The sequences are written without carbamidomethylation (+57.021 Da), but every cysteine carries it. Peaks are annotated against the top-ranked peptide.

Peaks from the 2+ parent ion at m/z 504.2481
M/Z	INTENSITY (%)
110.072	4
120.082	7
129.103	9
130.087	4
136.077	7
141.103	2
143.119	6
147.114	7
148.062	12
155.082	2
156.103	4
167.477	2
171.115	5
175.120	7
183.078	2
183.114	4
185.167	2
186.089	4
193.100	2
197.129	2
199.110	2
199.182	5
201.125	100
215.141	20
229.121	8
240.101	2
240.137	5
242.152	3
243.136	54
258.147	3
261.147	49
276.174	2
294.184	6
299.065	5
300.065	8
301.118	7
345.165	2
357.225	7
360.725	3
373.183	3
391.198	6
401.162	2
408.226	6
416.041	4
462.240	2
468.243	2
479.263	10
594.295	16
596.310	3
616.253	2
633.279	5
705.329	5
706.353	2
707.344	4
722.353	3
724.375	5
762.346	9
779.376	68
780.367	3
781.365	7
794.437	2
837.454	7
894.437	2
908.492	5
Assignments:
120.082	imm. F
129.103	y1-H2O
130.087	y1-NH3
143.119	IG-CO internal
147.114	y1
171.115	IG internal
186.089	GQ internal
201.125	a2
229.121	b2
240.137	y4²⁺
258.147	a3
276.174	y2-H2O
294.184	y2
301.118	GQD internal
391.198	y3-NH3
408.226	y3
462.240	y4-NH3
479.263	y4
594.295	y5
705.329	y6-NH3
722.353	y6
762.346	y7-NH3
779.376	y7
Top candidate: DIGQDANFK (prob. 0.99)
Mods: none
Calculated monoisotopic mass: 1006.4720 Da
Precursor error: +9.6 ppm
Intensity explained: 53%
Cleavages seen: 7 of 8
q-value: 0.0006
Measured neutral mass: 1006.482 Da

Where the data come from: The sample was digested using trypsin. Instrument: Orbitrap Fusion Lumos; fragmentation: HCD.